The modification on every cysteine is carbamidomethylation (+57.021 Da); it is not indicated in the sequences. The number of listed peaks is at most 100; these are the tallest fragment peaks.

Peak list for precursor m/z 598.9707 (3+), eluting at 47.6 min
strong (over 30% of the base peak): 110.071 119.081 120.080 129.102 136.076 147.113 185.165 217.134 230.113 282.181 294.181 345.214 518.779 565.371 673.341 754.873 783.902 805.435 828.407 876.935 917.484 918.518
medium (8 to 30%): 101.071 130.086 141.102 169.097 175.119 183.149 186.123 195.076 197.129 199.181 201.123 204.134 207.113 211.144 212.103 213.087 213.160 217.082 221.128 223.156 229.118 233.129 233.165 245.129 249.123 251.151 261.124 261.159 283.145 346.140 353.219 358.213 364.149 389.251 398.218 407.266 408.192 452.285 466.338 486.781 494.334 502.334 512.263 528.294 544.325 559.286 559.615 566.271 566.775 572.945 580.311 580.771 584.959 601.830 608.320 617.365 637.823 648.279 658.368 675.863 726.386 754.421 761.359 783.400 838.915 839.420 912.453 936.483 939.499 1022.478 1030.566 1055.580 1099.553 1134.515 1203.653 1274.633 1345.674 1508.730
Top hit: TQDTFFHIFNHLFK (secure)
Calculated monoisotopic mass: 1793.8889 Da
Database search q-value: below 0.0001
Species: Prevotella intermedia
Neutral mass: 1793.890 Da
Stretches of unproven order: T1-Q2, D3-F5
Explained peaks: 101.071 -> imm Q; 110.071 -> imm H; 120.080 -> imm F; 129.102 -> y1-H2O; 130.086 -> y1-NH3; 147.113 -> y1; 204.134 -> y3++; 212.103 -> b2-H2O; 213.087 -> b2-NH3; 230.113 -> b2; 294.181 -> y2; 346.140 -> internal DTF-H2O; 364.149 -> internal DTF; 398.218 -> internal FHI; 407.266 -> y3; 512.263 -> internal HIFN; 528.294 -> y8++; 544.325 -> y4; 601.830 -> y9++; 658.368 -> y5; 783.400 -> y12++; 783.902 -> y12++ 13C; 805.435 -> y6; 838.915 -> y13-NH3++; 839.420 -> y13-NH3++ 13C; 918.518 -> y7; 1055.580 -> y8

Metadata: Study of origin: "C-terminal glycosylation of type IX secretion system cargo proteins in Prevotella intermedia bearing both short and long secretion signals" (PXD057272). The biological source of the sample is Prevotella intermedia ATCC 25611 = DSM 20706. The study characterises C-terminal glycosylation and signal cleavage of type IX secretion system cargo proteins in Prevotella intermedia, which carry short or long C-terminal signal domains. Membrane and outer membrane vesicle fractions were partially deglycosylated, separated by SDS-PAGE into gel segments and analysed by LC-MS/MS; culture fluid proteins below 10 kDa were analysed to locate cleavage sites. Sample conditions: strain: ATCC 25611; medium: brain-heart infusion and tryptic soy broth with hemin, vitamin K and cysteine; time: 24 h growth. The digesting enzyme was trypsin. Instrument of acquisition: Orbitrap Fusion Lumos.